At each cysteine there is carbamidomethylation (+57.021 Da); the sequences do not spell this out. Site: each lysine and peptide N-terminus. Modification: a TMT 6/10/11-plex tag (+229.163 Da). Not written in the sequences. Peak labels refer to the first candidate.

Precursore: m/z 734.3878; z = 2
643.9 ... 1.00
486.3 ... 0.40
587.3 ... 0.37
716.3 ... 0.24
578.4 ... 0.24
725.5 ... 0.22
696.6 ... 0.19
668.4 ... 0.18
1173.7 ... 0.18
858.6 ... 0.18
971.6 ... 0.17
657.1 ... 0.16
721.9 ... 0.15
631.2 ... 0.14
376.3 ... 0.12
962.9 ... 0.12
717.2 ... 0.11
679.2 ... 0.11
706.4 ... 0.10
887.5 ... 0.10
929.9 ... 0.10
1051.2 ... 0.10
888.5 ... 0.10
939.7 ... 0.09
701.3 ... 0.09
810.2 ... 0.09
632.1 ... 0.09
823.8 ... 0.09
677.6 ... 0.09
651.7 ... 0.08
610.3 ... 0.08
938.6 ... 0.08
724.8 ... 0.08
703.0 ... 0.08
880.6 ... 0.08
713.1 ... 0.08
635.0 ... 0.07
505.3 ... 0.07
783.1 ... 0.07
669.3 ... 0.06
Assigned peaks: 610.3 y(5), 858.6 b(6), 971.6 b(7), 1173.7 b(9), 725.5 prec-H2O^2
Call: IACANVLSDLY
How sure: strong
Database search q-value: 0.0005
Peptide ends: one end was not made by the enzyme
Order not shown by the fragments: I1-V6, S8-D9, L10-Y11

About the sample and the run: The origin of the sample is Rattus norvegicus. Sample conditions: strain: Han Wistar (RjHan:WI); time: 12 weeks on diet; diet: CDAA and CSAA animals mixed in one TMT plex. Enzymatic digestion was performed using trypsin. The mass spectrometer used was Orbitrap Fusion Lumos, with CID as the fragmentation method. MS2 resolution: low (0.5 m/z tolerance).